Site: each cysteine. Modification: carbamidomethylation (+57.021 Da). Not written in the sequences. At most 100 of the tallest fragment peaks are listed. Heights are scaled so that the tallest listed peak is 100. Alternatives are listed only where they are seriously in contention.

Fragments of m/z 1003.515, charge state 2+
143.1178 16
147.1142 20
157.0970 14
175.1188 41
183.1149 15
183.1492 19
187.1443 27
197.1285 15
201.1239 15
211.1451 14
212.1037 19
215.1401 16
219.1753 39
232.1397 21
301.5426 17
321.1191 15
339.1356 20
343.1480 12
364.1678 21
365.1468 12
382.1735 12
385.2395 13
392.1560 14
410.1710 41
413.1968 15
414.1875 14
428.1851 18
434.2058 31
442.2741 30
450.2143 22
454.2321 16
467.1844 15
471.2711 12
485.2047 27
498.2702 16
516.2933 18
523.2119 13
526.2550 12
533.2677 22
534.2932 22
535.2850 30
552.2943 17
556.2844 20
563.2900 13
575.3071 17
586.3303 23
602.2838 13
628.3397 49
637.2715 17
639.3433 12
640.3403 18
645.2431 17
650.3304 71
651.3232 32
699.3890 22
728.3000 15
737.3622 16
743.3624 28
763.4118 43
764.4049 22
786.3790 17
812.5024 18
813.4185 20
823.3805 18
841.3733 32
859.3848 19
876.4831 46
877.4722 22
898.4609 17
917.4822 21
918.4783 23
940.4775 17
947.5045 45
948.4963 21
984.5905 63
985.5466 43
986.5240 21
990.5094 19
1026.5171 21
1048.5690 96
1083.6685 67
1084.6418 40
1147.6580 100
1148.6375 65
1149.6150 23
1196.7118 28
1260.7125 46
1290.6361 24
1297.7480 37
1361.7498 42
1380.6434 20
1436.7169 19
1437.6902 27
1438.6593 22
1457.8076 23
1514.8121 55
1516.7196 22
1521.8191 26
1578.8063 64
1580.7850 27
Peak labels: [(175.12, "y1"), (232.14, "y2"), (450.21, "y4"), (563.29, "y5"), (650.33, "y6"), (763.41, "y7"), (876.48, "y8"), (1048.57, "y10"), (1147.66, "y11"), (1260.71, "y12"), (1521.82, "y14"), (1578.81, "y15"), (917.48, "y18^2+"), (428.19, "b5"), (485.20, "b6"), (586.33, "y6-CH4SO"), (812.50, "y8-CH4SO"), (1457.81, "y14-CH4SO"), (339.14, "b4-H2O"), (410.17, "b5-H2O"), (467.18, "b6-H2O")]
Putative peptide: DGPSAGCTIVTALLSLAM(ox)GR
Certainty: 99%
Not ruled out: nothing close
Cleavages seen: 13 of 19
Source protein: Lon protease homolog, mitochondrial (LONP1, P36776)
Protein's organism: Homo sapiens
Stretches of unproven order: D1-G2, P3-A5, C7-T8, T11-A12, A17-M18

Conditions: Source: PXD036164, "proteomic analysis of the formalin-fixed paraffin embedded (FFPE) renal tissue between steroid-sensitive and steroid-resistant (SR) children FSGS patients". Sample origin: Homo sapiens. Sample details: material: kidney biopsy, formalin-fixed paraffin-embedded; clinical group: focal segmental glomerulosclerosis (children). Enzymatic digestion was performed using trypsin. The fragmentation method was HCD, and the measurements were made on Q Exactive HF.